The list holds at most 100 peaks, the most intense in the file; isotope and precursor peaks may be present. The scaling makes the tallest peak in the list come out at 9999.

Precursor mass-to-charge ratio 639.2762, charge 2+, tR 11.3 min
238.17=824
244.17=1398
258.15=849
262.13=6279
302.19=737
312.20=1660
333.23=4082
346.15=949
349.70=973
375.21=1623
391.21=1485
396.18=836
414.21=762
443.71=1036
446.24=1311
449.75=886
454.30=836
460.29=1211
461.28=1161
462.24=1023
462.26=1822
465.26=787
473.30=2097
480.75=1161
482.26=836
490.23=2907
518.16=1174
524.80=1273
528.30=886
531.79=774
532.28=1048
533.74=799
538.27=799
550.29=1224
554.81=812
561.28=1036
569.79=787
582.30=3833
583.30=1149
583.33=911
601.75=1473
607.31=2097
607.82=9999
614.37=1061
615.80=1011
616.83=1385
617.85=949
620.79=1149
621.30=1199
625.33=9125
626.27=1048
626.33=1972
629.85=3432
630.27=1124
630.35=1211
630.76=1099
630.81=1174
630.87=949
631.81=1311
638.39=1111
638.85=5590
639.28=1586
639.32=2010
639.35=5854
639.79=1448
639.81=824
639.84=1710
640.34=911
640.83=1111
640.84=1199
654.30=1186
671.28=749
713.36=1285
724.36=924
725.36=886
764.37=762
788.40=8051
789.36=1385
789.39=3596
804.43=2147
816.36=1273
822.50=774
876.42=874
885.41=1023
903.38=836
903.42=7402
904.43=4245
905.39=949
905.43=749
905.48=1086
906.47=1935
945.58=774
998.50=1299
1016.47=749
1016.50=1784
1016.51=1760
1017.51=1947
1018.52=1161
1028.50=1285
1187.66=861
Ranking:
1. GGM[Oxidation]LDYYEGTR | 0.99
PTMs: oxidation on M3 | Elemental formula: C54H80N14O20S | Theoretical neutral mass: 1276.5394 Da | Precursor error: -1.2 ppm | Explained intensity: 37% | Source protein: Mannan endo-1,6-alpha-mannosidase DFG5 (DFG5, Q05031)
Interpreted peaks: 625.33: y5, 788.40: y6, 903.42: y7, 262.13: b3, 904.43: y7 isotope, 333.23: y3, 582.30: y9^2+, 629.85: parent-18^2+, 490.23: b5, 607.31: y5-18, 462.26: y4, 1016.50: y8, 375.21: b4, 244.17: b3-18, 789.36: y6 isotope, 998.50: y8-18, 816.36: b7, 626.27: y5 isotope, 885.41: y7-18, 258.15: y2-18, 945.58: b8

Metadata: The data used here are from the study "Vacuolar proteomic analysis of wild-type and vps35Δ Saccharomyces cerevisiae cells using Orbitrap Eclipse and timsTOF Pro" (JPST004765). Sample species: Saccharomyces cerevisiae. Sample conditions: strain: BY4741; material: isolated vacuoles; genotype: wild type; time: stationary phase. The digestion used trypsin. The fragment scans are low resolution (about ±0.5 m/z).